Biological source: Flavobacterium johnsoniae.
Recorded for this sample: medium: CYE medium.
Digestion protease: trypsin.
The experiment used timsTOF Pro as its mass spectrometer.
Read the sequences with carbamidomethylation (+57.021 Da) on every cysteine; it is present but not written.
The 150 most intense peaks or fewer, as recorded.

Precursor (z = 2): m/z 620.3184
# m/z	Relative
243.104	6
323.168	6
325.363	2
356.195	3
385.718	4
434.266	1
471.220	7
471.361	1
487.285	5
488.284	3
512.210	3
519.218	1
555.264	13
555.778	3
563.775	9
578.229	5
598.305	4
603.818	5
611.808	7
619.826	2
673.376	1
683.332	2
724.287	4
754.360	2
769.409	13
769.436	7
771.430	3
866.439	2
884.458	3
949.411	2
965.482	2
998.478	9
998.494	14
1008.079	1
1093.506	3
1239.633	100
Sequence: IQNDPANPDKK
Probability correct: 99%
Modifications: none
Calculated mass: 1238.6255 Da
Matched intensity: 71%
Bond coverage: 6 of 10
Observed mass: 1238.622 Da
Peak assignments: 1239.633 is precursor | 998.494 is y9 | 769.409 is y7 | 555.264 is y10-NH3++ | 563.775 is y10++ | 471.220 is b4 | 611.808 is precursor-NH3++ | 487.285 is y4 | 488.284 is y4 isotope | 1093.506 is b10 | 356.195 is b3 | 884.458 is y8 | 866.439 is y8-H2O